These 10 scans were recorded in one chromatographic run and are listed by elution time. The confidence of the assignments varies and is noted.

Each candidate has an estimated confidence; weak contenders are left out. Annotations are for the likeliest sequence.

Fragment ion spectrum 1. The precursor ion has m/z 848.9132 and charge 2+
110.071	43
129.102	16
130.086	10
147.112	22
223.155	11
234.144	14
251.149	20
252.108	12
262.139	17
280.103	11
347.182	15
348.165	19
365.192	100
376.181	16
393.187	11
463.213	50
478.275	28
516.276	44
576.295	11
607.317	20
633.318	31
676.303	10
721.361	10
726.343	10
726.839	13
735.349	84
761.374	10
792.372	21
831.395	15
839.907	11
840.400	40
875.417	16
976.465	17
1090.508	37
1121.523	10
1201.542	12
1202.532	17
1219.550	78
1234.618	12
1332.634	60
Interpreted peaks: 147.112 y1 +K, 262.139 y2 +D, 376.181 y3 +N, 463.213 y4 +S, 576.295 y5 +L, 633.318 y6 +G, 761.374 y7 +Q, 875.417 y8 +N, 976.465 y9 +T, 1090.508 y10 +N, 1219.550 y11 +E, 1332.634 y12 +L, 735.349 y13(2+) +H, 792.372 y14(2+) +N, 365.192 b3 +INH, 478.275 b4 +L, 607.317 b5 +E, 721.361 b6 +N, 1121.523 b10, 1234.618 b11 +L, 129.102 y1-18, 130.086 y1-17, 1201.542 y11-18, 1202.532 y11-17, 726.343 y13-18(2+), 726.839 y13-17(2+), 347.182 b3-18, 348.165 b3-17, 839.907 p-18(2+), 840.400 p-17(2+), 223.155 internal HL-28, 251.149 internal HL, 252.108 internal NH, 110.071 imm. H
First choice: INHLENTNQGLSNDK
Confidence: 0.99
PTMs: none
Theoretical neutral mass: 1695.8176 Da
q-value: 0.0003
Neutral mass: 1695.812 Da

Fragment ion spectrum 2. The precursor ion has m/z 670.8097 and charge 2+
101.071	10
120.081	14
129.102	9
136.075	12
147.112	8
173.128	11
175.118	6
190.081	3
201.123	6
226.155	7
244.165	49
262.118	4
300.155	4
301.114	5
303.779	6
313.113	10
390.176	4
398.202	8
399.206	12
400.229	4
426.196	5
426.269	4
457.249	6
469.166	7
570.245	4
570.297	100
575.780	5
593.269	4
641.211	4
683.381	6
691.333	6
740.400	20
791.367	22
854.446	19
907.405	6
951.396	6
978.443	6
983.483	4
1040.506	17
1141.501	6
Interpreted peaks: 175.118 y1 +R, 400.229 y4 +PAG, 457.249 y5 +G, 570.297 y6 +P(ox), 683.381 y7 +L, 740.400 y8 +G, 854.446 y9 +N, 983.483 y10 +E, 1040.506 y11 +G, 301.114 b3 +GDQ, 575.780 y12-18(2+), 469.166 b5-18, 641.211 b7-17, 398.202 internal NGLP(ox), 101.071 imm. Q
First choice: GDQGENGLP(ox)GPAGR
Confidence: 0.90
PTMs: oxidation on P9
Theoretical neutral mass: 1339.6117 Da
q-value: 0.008
Neutral mass: 1339.605 Da

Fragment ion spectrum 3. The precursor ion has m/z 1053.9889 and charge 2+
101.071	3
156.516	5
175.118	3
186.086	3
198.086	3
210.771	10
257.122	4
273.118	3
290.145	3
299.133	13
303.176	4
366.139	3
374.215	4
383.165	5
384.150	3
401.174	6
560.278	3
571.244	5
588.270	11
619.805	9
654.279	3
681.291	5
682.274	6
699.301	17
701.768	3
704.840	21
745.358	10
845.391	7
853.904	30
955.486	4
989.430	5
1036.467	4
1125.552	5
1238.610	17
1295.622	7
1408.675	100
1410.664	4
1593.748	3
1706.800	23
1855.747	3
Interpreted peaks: 175.118 y1 +R, 303.176 y3 +GA, 374.215 y4 +A, 560.278 y6 +GE, 745.358 y9 +GGA, 955.486 y11 +PI, 1125.552 y13 +P(ox)G, 1238.610 y14 +P(ox), 619.805 y14(2+), 1295.622 y15 +G, 1408.675 y16 +P(ox), 704.840 y16(2+), 1593.748 y18 +GQ, 1706.800 y19 +P(ox), 853.904 y19(2+), 273.118 b4, 401.174 b5 +Q, 571.244 b7 +P(ox)G, 699.301 b8 +Q, 845.391 y19-17(2+), 198.086 b3-18, 383.165 b5-18, 384.150 b5-17, 681.291 b8-18, 682.274 b8-17, 186.086 internal GQ, 257.122 internal AGQ, 299.133 internal GQP(ox), 101.071 imm. Q
First choice: GSAGQP(ox)GQP(ox)GP(ox)P(ox)GPIGGAGEAGAR
Confidence: 0.75
Lower-ranked matches: something unlisted (0.25)
Neutral mass: 2105.963 Da

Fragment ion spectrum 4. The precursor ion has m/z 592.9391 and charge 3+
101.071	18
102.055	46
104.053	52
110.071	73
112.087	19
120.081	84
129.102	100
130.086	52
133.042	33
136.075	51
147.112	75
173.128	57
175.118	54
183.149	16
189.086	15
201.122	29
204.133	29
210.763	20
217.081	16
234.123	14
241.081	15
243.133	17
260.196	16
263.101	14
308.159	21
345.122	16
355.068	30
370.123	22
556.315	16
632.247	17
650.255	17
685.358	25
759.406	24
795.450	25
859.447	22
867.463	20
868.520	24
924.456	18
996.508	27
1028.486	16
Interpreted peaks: 147.112 y1 +K, 260.196 y2 +I, 867.463 y7, 996.508 y8 +E, 345.122 b3 +C(cam)PS, 650.255 b6 +GTF, 129.102 y1-18, 130.086 y1-17, 632.247 b6-18, 133.042 a1, 101.071 imm. Q, 102.055 imm. E, 104.053 imm. M, 110.071 imm. H, 120.081 imm. F
First choice: C(cam)PSGTFMEQN(deam)NHLIK
Confidence: 0.20
Lower-ranked matches: C(cam)PSGTFMEQNN(deam)HLIK (0.20); C(cam)PSGTFMEQ(deam)NNHLIK (0.05); something unlisted (0.55)
Neutral mass: 1775.795 Da

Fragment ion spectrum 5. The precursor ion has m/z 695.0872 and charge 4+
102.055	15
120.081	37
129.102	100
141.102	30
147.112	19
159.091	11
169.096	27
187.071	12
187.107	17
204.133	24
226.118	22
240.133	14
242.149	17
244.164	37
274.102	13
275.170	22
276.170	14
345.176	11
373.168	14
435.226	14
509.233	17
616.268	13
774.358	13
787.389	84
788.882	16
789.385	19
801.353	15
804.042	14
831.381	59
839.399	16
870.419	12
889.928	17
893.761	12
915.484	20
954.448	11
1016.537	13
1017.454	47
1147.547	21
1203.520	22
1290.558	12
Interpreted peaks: 147.112 y1 +K, 204.133 y2 +G, 275.170 y3 +A, 804.042 y22(3+), 870.419 y24(3+) +AK, 169.096 b2 +PA, 240.133 b3 +A, 435.226 b8(2+), 801.353 b15(2+), 129.102 y1-18, 187.107 y2-17, 831.381 y16-17(2+), 141.102 a2, 102.055 imm. E, 120.081 imm. F
First choice: PAAKPQFEETTGNDDLFKPSDDVAGK
Confidence: 0.90
PTMs: none
Theoretical neutral mass: 2776.3192 Da
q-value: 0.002
Neutral mass: 2776.320 Da

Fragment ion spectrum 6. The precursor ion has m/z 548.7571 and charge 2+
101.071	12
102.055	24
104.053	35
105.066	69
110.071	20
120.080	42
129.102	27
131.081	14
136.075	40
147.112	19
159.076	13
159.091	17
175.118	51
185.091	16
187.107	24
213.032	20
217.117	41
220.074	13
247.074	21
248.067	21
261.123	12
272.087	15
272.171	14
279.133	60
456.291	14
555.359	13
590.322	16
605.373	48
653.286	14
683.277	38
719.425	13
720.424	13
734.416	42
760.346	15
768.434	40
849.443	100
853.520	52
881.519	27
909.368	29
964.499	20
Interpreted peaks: 175.118 y1 +R, 605.373 y5, 734.416 y6 +E, 849.443 y7 +D, 248.067 b2 +SC(cam), 220.074 a2, 102.055 imm. E, 120.080 imm. F
First choice: SC(cam)DEGFLLR
Confidence: 0.99
PTMs: carbamidomethylation on C2
Theoretical neutral mass: 1095.5019 Da
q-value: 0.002
Neutral mass: 1095.500 Da

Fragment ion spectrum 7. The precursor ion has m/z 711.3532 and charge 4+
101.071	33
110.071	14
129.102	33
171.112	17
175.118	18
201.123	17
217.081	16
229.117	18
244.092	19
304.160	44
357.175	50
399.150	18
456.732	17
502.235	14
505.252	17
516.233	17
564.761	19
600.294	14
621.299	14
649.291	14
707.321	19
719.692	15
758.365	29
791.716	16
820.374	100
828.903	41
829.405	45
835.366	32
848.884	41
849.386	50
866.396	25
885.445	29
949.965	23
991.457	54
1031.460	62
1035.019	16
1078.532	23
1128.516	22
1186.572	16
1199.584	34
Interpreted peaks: 175.118 y1 +R, 304.160 y2 +E, 758.365 y6, 1199.584 y10, 600.294 y10(2+), 828.903 y14(2+), 885.445 y15(2+) +I, 949.965 y16(2+) +E, 1035.019 y18(2+) +GL, 1078.532 y19(2+) +S, 1186.572 y21(2+) +SE, 229.117 b2 +LD, 357.175 b3 +Q, 201.123 a2, 101.071 imm. Q, 829.405 y14(2+) iso1
First choice: LDQISESGLEIAQ(deam)EKPESKPEIDER selected as M+1
Confidence: 0.90
PTMs: deamidation on Q13
Theoretical neutral mass: 2840.3927 Da
Neutral mass: 2841.384 Da (M+1 peak)

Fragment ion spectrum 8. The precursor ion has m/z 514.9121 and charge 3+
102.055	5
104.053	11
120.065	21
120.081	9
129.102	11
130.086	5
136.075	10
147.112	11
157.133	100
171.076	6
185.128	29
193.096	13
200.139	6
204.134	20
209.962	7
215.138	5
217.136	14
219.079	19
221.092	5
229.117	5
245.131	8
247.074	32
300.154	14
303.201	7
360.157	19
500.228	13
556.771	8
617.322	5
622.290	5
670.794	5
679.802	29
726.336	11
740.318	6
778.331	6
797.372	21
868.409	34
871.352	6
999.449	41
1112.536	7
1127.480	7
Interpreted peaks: 147.112 y1 +K, 204.134 y2 +G, 303.201 y3 +V, 726.336 y7, 797.372 y8 +A, 868.409 y9 +A, 999.449 y10 +M, 500.228 y10(2+), 1112.536 y11 +I, 556.771 y11(2+), 622.290 y12(2+) +M, 679.802 y13(2+) +D, 185.128 b2 +AL, 300.154 b3 +D, 129.102 y1-18, 130.086 y1-17, 670.794 y13-18(2+), 157.133 a2, 217.136 internal MI-28, 219.079 internal DM-28, 229.117 internal LD, 245.131 internal MI, 247.074 internal DM, 360.157 internal LDM, 104.053 imm. M
First choice: ALDMIMAASGEQVGK, carrying a sodium ion in place of a proton (+21.982 Da) at an undetermined site
Confidence: 0.90
Neutral mass: 1541.714 Da

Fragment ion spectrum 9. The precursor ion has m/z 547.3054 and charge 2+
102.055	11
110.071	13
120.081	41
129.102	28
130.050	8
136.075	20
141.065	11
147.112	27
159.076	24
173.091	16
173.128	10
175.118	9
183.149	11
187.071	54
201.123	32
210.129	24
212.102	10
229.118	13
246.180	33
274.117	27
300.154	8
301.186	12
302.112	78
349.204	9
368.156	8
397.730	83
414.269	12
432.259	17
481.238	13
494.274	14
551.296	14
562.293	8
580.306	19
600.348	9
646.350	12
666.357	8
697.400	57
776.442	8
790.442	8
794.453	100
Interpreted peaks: 147.112 y1 +K, 301.186 y3 +GP, 414.269 y4 +L, 600.348 y5 +W, 697.400 y6 +P, 349.204 y6(2+), 794.453 y7 +P, 397.730 y7(2+), 187.071 b2 +GE, 300.154 b3 +L, 129.102 y1-18, 159.076 a2, 494.274 internal LPPW, 551.296 internal PPWLG, 102.055 imm. E
First choice: GELPPWLGPK
Confidence: 0.99
PTMs: none
Theoretical neutral mass: 1092.5968 Da
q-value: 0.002
Neutral mass: 1092.596 Da

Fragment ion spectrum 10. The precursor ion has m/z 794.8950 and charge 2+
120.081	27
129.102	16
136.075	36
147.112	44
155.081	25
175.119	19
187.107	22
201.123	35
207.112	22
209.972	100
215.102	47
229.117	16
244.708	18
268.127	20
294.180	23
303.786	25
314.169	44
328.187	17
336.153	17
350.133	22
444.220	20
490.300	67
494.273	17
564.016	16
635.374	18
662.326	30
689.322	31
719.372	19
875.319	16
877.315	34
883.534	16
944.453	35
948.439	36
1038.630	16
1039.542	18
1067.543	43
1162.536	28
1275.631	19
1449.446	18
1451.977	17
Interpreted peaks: 147.112 y1 +K, 294.180 y2 +F, 490.300 y4 +PV, 719.372 y6 +ND, 948.439 y8 +ND, 1162.536 y10 +DV, 215.102 b2 +VD, 314.169 b3 +V, 129.102 y1-18, 187.107 a2, 328.187 internal DVL, 120.081 imm. F
First choice: VDVLDVNDNDPVFK
Confidence: 0.99
PTMs: none
Theoretical neutral mass: 1587.7781 Da
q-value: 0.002
Neutral mass: 1587.775 Da

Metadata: In terms of species, the sample is from Actinia fragacea. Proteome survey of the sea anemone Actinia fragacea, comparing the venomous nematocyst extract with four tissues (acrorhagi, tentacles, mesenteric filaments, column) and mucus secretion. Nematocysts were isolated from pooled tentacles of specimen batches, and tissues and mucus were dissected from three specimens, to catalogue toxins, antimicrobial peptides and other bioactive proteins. The sample: extract: SDT buffer protein extract, trypsin digest. The protein sample was treated with trypsin for digestion. Run on Q Exactive HF, fragmented with HCD.